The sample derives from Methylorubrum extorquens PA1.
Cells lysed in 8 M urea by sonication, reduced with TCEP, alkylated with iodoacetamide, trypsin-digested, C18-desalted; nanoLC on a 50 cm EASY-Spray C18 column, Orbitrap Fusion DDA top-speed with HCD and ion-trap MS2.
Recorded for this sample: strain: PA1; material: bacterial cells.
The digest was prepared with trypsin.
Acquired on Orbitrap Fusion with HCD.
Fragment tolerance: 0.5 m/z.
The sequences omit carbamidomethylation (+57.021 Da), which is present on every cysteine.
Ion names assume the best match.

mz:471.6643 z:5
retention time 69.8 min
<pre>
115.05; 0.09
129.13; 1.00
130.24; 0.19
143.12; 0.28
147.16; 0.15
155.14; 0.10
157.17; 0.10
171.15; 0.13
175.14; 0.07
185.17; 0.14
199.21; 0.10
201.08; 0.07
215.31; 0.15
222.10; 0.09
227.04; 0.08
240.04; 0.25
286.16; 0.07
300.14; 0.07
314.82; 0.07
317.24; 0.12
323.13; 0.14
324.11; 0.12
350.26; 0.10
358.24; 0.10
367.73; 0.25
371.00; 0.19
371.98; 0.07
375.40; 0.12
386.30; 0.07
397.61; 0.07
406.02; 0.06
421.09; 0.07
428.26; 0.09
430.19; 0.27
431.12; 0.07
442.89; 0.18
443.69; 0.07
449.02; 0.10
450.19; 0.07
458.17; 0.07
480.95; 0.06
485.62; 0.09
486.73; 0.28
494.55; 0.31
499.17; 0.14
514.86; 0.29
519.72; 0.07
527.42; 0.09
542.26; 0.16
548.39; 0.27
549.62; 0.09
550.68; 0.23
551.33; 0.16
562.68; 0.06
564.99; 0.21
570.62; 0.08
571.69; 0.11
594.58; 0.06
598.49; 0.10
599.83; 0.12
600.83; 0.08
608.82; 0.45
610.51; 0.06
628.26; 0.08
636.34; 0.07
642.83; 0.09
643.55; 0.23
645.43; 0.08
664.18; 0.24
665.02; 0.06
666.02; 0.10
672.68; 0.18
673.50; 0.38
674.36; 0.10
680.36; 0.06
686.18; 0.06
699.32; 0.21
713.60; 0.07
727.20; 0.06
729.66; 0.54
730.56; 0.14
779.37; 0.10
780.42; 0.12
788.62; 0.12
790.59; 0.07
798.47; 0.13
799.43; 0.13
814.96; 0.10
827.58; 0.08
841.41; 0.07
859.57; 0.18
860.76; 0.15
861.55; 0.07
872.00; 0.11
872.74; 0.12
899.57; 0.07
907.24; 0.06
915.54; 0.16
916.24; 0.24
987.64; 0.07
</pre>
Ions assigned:
m/z 129.13: y1-H2O
m/z 143.12: a2
m/z 147.16: y1
m/z 171.15: b2
m/z 201.08: y2-NH3
m/z 300.14: b3
m/z 317.24: y3
m/z 428.26: b4
m/z 494.55: y9^2
m/z 608.82: y11^2
m/z 729.66: y13^2
m/z 780.42: b8-H2O
m/z 788.62: y7
m/z 798.47: b8
m/z 827.58: b16^2
m/z 841.41: y8-H2O
m/z 859.57: y8
m/z 872.00: y16^2
m/z 915.54: y17^2
m/z 987.64: y9
Putative peptide: VAEKPSDAVIEDIKASLRDVAK
How sure: secure
Mods: none
Elemental formula: C102H176N28O35
Monoisotopic mass: 2353.2853 Da
Mass error: -0.1 ppm
Explained intensity: 30%
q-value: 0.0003
Source protein: ATP synthase subunit delta (atpH, A9W2R4)
Location: 123-144
Precursor neutral mass: 2353.285 Da
Residues whose order the peaks leave open: V1-A2, D7-A8, I10-E11, D12-I13, L17-D19, V20-A21